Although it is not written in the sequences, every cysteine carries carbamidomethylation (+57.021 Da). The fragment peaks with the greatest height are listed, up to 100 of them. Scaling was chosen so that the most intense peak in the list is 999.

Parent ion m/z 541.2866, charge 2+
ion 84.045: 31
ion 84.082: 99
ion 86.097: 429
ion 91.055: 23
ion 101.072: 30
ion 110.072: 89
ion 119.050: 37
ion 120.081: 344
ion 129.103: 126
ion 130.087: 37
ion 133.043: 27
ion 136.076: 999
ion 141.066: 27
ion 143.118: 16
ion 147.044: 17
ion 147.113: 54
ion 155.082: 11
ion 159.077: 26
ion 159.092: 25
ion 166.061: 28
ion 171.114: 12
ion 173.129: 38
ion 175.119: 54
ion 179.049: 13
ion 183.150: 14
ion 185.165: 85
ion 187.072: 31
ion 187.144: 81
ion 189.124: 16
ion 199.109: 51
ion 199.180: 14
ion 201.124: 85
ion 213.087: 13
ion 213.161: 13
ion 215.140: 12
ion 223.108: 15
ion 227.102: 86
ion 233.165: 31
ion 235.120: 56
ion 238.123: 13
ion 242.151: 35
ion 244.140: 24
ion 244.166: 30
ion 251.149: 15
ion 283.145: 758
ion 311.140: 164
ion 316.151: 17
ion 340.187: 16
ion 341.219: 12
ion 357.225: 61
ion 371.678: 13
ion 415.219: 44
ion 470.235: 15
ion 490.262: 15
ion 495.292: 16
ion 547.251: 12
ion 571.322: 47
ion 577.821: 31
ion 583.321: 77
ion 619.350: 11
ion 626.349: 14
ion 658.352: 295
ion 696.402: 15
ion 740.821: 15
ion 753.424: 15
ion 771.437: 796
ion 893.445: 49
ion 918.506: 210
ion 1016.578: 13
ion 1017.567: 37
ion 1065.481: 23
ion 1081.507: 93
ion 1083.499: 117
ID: YFLSRPEIG, probability 0.99
PTMs: none; Elemental formula: C51H76N12O14; Monoisotopic mass: 1080.5604 Da; Bond coverage: 6 of 8; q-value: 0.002; Taxon: Sordaria macrospora; Neutral mass: 1080.559 Da; Order not fixed by the main ion series: P6-E7, I8-G9
What each peak is: 136.08 immonium Y | 771.44 y7 | 283.15 a2 | 86.10 immonium L/I | 120.08 immonium F | 658.35 y6 | 918.51 y8 | 311.14 b2 | 227.10 int(PE) | 201.12 int(LS) | 357.23 int(LSR) | 199.11 int(PE-CO) | 893.45 b7 | 571.32 y5 | 415.22 y4 | 173.13 int(LS-CO) | 84.05 immonium E-H2O | 244.14 int(SR) | 189.12 y2 | 340.19 int(PEI) | 470.24 int(SRPE) | 753.42 y7-H2O | 171.11 y2-H2O

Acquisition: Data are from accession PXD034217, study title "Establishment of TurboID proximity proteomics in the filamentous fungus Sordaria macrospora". This sample is of Sordaria macrospora origin. The sample: material: mycelium; medium: Sordaria Westergaard's medium with 50 nM biotin and 40 mg/L arginine; time: 4 days growth; treatment: biotin boost 10 µM, 30 min; extract: biotin affinity purification (Strep-Tactin). Enzyme used for proteolysis: trypsin. Spectra from Q Exactive HF. Fragment m/z values are singly charged equivalents where a charge could be assigned, and as recorded otherwise.